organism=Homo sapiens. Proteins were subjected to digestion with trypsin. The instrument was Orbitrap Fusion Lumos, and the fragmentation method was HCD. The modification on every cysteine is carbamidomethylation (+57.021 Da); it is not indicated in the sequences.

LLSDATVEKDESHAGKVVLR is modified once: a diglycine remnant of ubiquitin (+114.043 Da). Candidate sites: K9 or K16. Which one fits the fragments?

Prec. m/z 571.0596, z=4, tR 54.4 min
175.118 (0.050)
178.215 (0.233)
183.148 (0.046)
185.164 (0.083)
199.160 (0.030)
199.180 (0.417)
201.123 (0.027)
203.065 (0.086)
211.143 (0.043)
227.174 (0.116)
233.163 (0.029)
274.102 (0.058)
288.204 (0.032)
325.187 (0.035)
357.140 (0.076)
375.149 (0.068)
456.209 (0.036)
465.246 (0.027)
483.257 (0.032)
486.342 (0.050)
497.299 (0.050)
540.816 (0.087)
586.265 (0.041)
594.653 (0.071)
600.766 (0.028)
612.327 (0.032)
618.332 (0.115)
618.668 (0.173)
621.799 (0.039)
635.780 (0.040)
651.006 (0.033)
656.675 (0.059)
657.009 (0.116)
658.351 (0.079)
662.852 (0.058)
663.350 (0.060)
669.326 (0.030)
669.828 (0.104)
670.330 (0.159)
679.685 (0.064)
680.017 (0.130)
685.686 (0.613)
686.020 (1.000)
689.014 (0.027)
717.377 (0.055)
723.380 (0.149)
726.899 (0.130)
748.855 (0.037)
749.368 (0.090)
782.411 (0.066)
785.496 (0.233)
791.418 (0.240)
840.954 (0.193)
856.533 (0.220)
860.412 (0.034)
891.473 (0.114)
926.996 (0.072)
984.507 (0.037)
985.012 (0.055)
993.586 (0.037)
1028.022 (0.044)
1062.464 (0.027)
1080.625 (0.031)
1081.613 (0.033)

The ion evidence from y_9²⁺ at 540.816, y_6 at 785.496 and y_7 at 856.533 matches a modified K16 and not a modification on K9. The modification is located at K16, i.e. LLSDATVEKDESHAGK(gg)VVLR.

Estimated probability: 0.99
Ion assignments:
mz,ion
175.118,y_1
288.204,y_2
486.342,y_4
785.496,y_6
856.533,y_7
993.586,y_8
497.299,y_8²⁺
1080.625,y_9
540.816,y_9²⁺
662.852,y_11²⁺
726.899,y_12²⁺
791.418,y_13²⁺
840.954,y_14²⁺
891.473,y_15²⁺
594.653,y_15³⁺
926.996,y_16²⁺
618.332,y_16³⁺
984.507,y_17²⁺
656.675,y_17³⁺
1028.022,y_18²⁺
685.686,y_18³⁺
723.380,y_19³⁺
227.174,b_2
782.411,y_13-H2O²⁺
199.180,a_2
201.123,internal LS
203.065,internal SD
274.102,internal SDA
375.149,internal SDAT
618.668,y_16³⁺ isotope
657.009,y_17³⁺ isotope
663.350,y_11²⁺ isotope
686.020,y_18³⁺ isotope
985.012,y_17²⁺ isotope